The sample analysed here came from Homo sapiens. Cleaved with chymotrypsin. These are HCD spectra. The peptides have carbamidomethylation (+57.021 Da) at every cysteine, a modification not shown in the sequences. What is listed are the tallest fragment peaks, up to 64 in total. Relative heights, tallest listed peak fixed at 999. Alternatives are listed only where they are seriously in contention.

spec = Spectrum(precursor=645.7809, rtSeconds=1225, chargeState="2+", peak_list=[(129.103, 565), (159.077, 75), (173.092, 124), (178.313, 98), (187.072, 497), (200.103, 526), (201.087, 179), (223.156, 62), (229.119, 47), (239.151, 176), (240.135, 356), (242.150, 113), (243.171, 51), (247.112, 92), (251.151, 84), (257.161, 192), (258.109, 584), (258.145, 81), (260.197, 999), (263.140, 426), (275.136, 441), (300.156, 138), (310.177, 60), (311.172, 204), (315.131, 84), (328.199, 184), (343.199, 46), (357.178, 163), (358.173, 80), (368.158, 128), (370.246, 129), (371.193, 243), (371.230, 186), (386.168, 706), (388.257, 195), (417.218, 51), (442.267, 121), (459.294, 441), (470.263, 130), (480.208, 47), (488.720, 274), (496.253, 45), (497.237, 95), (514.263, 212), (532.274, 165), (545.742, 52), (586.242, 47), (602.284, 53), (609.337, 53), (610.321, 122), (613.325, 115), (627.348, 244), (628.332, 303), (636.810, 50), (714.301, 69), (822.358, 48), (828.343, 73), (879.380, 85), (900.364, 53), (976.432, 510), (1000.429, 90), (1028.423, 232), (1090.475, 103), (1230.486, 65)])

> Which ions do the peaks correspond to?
{"y2": 263.140, "y6": 822.358, "y7": 879.380, "y8": 976.432, "y8 2+": 488.720, "y9": 1090.475, "y9 2+": 545.742, "b2": 201.087, "b3": 315.131, "b8": 900.364, "b9": 1028.423, "y8-NH3 2+": 480.208, "a2": 173.092, "a9": 1000.429}

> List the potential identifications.
  AENPGCRDQPF (99%)

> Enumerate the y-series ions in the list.
y2, y6, y7, y8 and y9.

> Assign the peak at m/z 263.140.
The ion at m/z 263.140 is y2, corresponding to the last 2 residues (PF), charge 1+.